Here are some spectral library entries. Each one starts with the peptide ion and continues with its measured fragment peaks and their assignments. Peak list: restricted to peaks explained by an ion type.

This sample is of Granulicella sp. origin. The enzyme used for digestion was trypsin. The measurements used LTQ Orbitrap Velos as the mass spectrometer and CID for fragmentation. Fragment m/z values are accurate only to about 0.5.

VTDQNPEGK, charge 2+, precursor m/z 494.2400
[173.13, 7] a2
[201.04, 16] b2
[204.07, 9] y2
[430.29, 27] y4
[485.11, 100] prec-H2O²⁺
[544.30, 9] y5
[558.34, 9] b5
[672.35, 14] y6
[787.39, 74] y7
[788.30, 21] y7 isotope
[888.35, 23] y8
Conf.: almost certain

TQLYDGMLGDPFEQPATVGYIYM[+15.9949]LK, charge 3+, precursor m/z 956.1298
[570.27, 18] y4
[636.53, 46] y11²⁺
[683.37, 10] y5
[700.60, 9] y12²⁺
[846.48, 25] y6
[847.60, 12] y6 isotope
[887.16, 47] y15²⁺
[903.44, 100] y7
[904.50, 42] y7 isotope
[922.26, 25] b8
[1002.45, 26] y8
[1003.49, 10] y8 isotope
[1029.89, 14] y18²⁺
[1092.68, 12] b20²⁺
[1094.51, 60] b10
[1095.63, 22] b10 isotope
[1103.50, 15] y9
[1149.31, 19] b21²⁺
[1271.65, 46] y11
[1272.69, 24] y11 isotope
[1338.64, 9] b12
[1467.67, 19] b13
[1595.65, 39] b14
[1596.71, 19] b14 isotope
Conf.: almost certain

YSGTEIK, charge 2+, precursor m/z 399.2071
[147.06, 3] y1
[223.08, 28] a2
[251.09, 30] b2
[260.19, 14] y2
[290.14, 1] b3-H2O
[389.43, 3] y3
[390.28, 49] prec-H2O²⁺
[490.33, 2] y4
[520.20, 6] b5-H2O
[521.20, 2] b5-H2O isotope
[529.33, 3] y5-H2O
[538.25, 5] b5
[547.32, 100] y5
[548.32, 10] y5 isotope
[616.37, 3] y6-H2O
[634.37, 39] y6
[635.36, 4] y6 isotope
[651.33, 2] b6
Conf.: almost certain

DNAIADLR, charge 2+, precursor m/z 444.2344
[175.06, 1] y1
[212.01, 3] b2-H2O
[230.01, 18] b2
[283.12, 2] b3-H2O
[288.16, 14] y2
[301.05, 30] b3
[386.26, 9] y3-NH3 or a4
[396.15, 5] b4-H2O
[397.14, 11] b4-NH3
[403.21, 11] y3
[414.14, 36] b4
[435.21, 18] prec-H2O²⁺
[468.14, 2] b5-NH3
[474.25, 100] y4
[475.33, 1] y4 isotope
[485.22, 5] b5
[587.35, 47] y5
[600.20, 6] b6
[658.37, 30] y6
Conf.: almost certain

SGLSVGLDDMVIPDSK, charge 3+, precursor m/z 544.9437
[234.15, 10] y2
[446.21, 100] y4
[447.18, 15] y4 isotope
[488.39, 16] b10²⁺
[559.31, 78] y5
[560.29, 23] y5 isotope
[594.38, 32] b12²⁺
[644.85, 16] y12²⁺
[658.43, 39] y6
[688.40, 16] y13²⁺
[729.37, 10] b8
[844.32, 34] b9
[975.35, 54] b10
[976.42, 22] b10 isotope
[1074.55, 46] b11
[1075.46, 14] b11 isotope
Conf.: almost certain